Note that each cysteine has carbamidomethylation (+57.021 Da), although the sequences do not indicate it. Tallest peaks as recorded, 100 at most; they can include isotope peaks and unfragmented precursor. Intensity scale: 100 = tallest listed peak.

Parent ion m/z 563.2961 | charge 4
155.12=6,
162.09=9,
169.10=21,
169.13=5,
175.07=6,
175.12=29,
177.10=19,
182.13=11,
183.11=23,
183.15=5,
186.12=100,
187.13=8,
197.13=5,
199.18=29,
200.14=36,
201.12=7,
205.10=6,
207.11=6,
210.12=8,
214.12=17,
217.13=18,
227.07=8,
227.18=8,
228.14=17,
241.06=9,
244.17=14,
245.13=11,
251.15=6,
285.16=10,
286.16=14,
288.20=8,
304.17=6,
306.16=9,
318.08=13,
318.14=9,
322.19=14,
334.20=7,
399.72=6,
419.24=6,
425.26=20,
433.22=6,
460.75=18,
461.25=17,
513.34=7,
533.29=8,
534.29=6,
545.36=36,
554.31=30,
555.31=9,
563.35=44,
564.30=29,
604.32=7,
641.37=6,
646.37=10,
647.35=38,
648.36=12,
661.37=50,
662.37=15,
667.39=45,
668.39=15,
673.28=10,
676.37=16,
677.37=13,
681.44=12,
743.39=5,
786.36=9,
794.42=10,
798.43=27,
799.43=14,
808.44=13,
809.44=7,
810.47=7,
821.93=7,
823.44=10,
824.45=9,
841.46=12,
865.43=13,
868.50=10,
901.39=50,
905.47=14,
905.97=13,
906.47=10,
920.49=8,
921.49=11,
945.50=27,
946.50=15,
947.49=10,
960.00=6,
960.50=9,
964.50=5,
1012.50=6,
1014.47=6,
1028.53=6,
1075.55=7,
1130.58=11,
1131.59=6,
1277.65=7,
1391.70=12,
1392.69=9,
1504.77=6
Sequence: NVQVPAHLNFGQFMLEHIR
Confidence: 0.99
Other possibilities: none found
Molecular formula: C102H156N30O26S; Precursor error: +1.1 ppm; Bond coverage: 13 of 18; Order not fixed by the main ion series: N1-V2, Q3-V4, P5-H7, G11-Q12
Identified fragments: 175.12 y1, 186.12 a2, 187.13 a2 isotope, 214.12 b2, 288.20 y2, 306.16 int PAH, 322.19 int AHL, 334.20 y5++, 399.72 y6++, 425.26 y3, 533.29 int PAHLN, 554.31 y4, 555.31 y4 isotope, 667.39 y5, 668.39 y5 isotope, 798.43 y6, 799.43 y6 isotope, 841.46 b8-H2O, 905.47 y15++, 905.97 y15++ isotope, 906.47 y15++ 2nd isotope, 945.50 y7, 946.50 y7 isotope, 1130.58 y9, 1131.59 y9 isotope, 1277.65 y10, 1391.70 y11, 1504.77 y12

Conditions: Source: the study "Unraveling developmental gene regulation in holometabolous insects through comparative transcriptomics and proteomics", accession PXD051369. Taxonomy: Bombyx mori. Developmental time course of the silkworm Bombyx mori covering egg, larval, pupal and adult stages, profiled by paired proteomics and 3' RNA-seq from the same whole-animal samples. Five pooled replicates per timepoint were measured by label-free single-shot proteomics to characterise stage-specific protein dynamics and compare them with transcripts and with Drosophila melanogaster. Sample conditions: material: whole animal; time: pupa, day 3 post-pupation; stage: pupa. Protease used: trypsin. Which instrument and fragmentation? Orbitrap Exploris 480 and HCD.